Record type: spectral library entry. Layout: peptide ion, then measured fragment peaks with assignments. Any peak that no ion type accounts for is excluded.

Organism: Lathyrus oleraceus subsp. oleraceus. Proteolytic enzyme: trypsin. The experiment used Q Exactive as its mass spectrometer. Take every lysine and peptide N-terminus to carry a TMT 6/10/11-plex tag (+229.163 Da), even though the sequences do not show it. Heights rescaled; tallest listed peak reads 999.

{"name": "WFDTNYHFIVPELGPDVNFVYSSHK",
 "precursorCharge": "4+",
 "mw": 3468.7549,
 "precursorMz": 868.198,
 "peakList": [[110.072, 838, "imm. H"], [120.081, 166, "imm. F"], [136.076, 327, "imm. Y"], [155.082, 49, "int GP"], [199.108, 118, "int PE-CO"], [213.087, 187, "int PD"], [227.102, 227, "int PE"], [230.170, 324, "whole tag"], [233.165, 42, "int FI-CO"], [234.124, 41, "int NF-CO"], [257.139, 48, "int HF-CO"], [261.160, 37, "int FI"], [262.118, 36, "int NF"], [270.108, 197, "int GPD"], [285.134, 59, "int HF"], [312.155, 60, "int PDV"], [340.187, 86, "int PEL"], [361.187, 51, "int VNF"], [369.176, 37, "int GPDV"], [376.275, 368, "y1"], [383.192, 50, "int LGPD"], [397.207, 36, "int PELG"], [416.249, 73, "b1"], [426.197, 48, "int PDVN"], [513.334, 300, "y2"], [563.318, 59, "b2"], [573.266, 46, "int PDVNF"], [600.366, 215, "y3"], [609.287, 93, "int PELGPD"], [678.344, 279, "b3"], [687.398, 316, "y4"], [779.391, 112, "b4"], [850.461, 450, "y5"], [865.440, 76, "a5"], [875.426, 62, "b5-H2O"], [893.435, 739, "b5"], [949.530, 195, "y6"], [1028.502, 269, "a6"], [1056.498, 999, "b6"], [1096.599, 131, "y7"], [1165.562, 331, "a7"], [1193.552, 928, "b7"], [1210.643, 125, "y8"], [1312.630, 177, "a8"], [1340.629, 717, "b8"], [1425.722, 87, "a9"], [1453.714, 367, "b9"], [1552.787, 326, "b10"], [1578.819, 67, "y12"], [1778.875, 83, "b12"]]}
Probability correct: 99%

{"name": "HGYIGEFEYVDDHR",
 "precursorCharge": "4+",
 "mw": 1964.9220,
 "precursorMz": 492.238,
 "peakList": [[110.072, 225, "imm. H"], [112.087, 28, "imm. R-NH3"], [120.081, 698, "imm. F"], [136.076, 921, "imm. Y"], [158.092, 55, "y1-NH3"], [159.076, 58, "int GE-CO"], [171.113, 40, "int IG"], [175.119, 355, "y1"], [187.071, 126, "int GE"], [230.170, 314, "whole tag"], [249.123, 80, "int EF-CO"], [253.093, 28, "int DH"], [277.118, 152, "int EF"], [295.151, 47, "y2-NH3"], [312.178, 999, "y2"], [334.140, 41, "int GEF"], [339.234, 42, "a1"], [367.229, 312, "b1"], [424.250, 410, "b2"], [427.205, 95, "y3"], [542.232, 217, "y4"], [559.319, 680, "a3"], [587.314, 811, "b3"], [641.300, 151, "y5"], [672.403, 200, "a4"], [700.398, 210, "b4"], [757.419, 460, "b5"], [804.364, 139, "y6"], [858.468, 141, "a6"], [886.463, 425, "b6"], [933.408, 47, "y7"]]}
Probability correct: 99%